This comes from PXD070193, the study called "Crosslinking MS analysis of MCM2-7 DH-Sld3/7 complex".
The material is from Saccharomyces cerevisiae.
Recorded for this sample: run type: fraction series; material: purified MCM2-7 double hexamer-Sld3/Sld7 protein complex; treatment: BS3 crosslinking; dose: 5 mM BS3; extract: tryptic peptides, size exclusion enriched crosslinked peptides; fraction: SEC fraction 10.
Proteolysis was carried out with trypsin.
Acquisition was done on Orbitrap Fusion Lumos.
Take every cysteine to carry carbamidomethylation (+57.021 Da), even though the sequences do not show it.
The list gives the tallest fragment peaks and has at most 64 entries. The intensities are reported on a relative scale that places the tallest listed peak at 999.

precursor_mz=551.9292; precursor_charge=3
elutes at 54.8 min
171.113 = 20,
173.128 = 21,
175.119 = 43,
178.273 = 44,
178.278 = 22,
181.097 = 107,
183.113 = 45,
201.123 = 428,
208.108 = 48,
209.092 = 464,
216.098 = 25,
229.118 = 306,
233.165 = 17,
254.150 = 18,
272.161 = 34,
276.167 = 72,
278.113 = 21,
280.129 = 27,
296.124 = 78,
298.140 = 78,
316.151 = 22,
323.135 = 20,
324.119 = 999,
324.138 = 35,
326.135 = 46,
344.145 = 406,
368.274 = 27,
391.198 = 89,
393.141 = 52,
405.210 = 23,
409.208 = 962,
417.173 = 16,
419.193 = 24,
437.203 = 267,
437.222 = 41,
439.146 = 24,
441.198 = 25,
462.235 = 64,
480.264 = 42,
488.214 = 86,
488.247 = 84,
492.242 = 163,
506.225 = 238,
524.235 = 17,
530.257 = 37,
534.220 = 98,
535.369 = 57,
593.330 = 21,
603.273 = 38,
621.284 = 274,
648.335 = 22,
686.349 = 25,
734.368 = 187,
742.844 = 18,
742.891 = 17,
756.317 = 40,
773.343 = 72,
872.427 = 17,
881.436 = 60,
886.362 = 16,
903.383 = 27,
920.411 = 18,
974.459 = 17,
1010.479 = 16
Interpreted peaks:
175.119  y1
276.167  y2
405.210  y3
492.242  y4
621.284  y5
734.368  y6
881.436  y7
1010.479  y8
216.098  b2
417.173  b4
530.257  b5
773.343  b7
920.411  b8
603.273  y5-H2O
756.317  b7-NH3
903.383  b8-NH3
Interpretation: TNSNLNEFLESETR (very high)
Mods: none
Monoisotopic mass: 1652.7642 Da
Explained intensity: 16%
Cleavages seen: 11 of 13
Source protein: DNA replication regulator SLD3 (SLD3, P53135)
Position in protein: 495-508
Organism: Saccharomyces cerevisiae
Neutral mass: 1652.766 Da
Order not fixed by the main ion series: T1-N2, S3-N4